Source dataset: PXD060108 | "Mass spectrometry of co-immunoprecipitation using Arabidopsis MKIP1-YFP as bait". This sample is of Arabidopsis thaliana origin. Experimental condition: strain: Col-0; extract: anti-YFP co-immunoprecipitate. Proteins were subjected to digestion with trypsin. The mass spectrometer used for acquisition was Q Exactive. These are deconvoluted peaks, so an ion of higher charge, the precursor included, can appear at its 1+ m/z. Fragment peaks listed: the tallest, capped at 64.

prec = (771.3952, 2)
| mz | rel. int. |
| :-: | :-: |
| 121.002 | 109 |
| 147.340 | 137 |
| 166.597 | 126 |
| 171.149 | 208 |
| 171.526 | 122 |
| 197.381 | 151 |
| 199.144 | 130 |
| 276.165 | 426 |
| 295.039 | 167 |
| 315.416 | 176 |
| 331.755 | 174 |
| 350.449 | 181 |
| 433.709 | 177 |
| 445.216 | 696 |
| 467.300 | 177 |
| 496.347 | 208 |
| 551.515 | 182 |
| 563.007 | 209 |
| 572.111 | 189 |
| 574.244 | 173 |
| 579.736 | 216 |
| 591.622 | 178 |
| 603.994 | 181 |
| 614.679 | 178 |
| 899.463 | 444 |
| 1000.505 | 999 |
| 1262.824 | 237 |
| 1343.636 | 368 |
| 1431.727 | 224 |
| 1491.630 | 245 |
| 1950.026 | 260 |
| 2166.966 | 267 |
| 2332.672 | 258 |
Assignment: VVDDITFLTFDTR
Conf.: 0.90
Elemental formula: C70H108N16O23; Theoretical neutral mass: 1540.7773 Da; Precursor mass error: -1.0 ppm; Share of listed intensity explained: 32%; Backbone bonds with an ion: 4 of 12; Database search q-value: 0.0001
Annotated peaks:
a2: 171.15
b2: 199.14
y2: 276.17
y7: 899.46
y8: 1000.51
y11: 1343.64